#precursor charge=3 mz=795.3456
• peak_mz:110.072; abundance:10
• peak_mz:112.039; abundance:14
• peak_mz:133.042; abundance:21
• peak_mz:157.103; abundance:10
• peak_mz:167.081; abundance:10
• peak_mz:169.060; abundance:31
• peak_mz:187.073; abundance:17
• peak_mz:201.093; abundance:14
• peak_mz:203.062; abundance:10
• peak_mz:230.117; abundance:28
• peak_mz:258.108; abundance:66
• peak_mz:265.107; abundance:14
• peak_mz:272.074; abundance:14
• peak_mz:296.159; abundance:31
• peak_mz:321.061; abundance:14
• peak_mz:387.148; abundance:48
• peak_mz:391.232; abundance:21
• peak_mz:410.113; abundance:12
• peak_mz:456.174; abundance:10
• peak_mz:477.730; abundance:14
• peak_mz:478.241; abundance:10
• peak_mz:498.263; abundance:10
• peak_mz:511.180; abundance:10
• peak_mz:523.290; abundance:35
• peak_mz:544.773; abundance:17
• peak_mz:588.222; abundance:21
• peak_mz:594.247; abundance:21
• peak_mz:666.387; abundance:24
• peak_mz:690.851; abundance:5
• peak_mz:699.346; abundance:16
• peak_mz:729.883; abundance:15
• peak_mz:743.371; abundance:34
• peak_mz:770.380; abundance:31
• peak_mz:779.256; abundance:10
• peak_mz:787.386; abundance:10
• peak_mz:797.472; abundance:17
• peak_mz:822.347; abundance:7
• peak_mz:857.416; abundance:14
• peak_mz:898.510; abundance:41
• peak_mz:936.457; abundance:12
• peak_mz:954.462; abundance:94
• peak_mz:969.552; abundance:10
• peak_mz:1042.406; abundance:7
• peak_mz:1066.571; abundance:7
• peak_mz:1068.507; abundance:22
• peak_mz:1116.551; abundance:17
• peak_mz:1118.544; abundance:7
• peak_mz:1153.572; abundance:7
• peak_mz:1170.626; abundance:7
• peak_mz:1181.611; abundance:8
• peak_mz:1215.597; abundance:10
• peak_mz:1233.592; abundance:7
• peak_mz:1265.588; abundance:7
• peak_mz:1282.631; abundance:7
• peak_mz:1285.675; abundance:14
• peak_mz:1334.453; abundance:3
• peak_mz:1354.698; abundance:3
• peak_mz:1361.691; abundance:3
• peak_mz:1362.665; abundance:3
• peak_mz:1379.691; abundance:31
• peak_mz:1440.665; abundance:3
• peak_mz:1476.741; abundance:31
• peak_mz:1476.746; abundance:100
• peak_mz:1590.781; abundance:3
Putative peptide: [+42.0106]-SGAEC[+57.0215]C[+57.0215]SNPPTLNPSAGSGHVDK (0.99)
PTMs: acetylation on the N-terminus, carbamidomethylation on C5 and carbamidomethylation on C6
Chemical formula: C95H150N30O38S2
Calculated monoisotopic mass: 2383.0169 Da
Precursor mass error: -0.8 ppm
From protein: Endo-1,31,4-beta-D-glucanase-like (LOC101495167, A0A1S2YQJ2)
Residues: 2-24
Protein's organism: Cicer arietinum
Measured neutral mass: 2383.015 Da
Order taken from the database: S1-G2, C5-S7, G17-G19, H20-K23
What each peak is: y4 at 498.263, y7 at 699.346, y8 at 770.380, y9 at 857.416, y10 at 954.462, y10(2+) at 477.730, y11 at 1068.507, y12 at 1181.611, y13 at 1282.631, y14 at 1379.691, y15 at 1476.746, y16 at 1590.781, b2 at 187.073, b3 at 258.108, b4 at 387.148, y10-H2O at 936.457, y13-NH3 at 1265.588, y14-H2O at 1361.691, y14-NH3 at 1362.665, y15-H2O(2+) at 729.883, y16-NH3(2+) at 787.386, b2-H2O at 169.060, a3 at 230.117, internal PPT at 296.159, internal PPTLN at 523.290, immonium H at 110.072, immonium C(cam) at 133.042

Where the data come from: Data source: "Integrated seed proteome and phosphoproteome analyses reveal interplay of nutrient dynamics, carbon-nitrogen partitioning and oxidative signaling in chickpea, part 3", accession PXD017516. Species: Cicer arietinum. The digestion used trypsin. The instrument was TripleTOF 6600.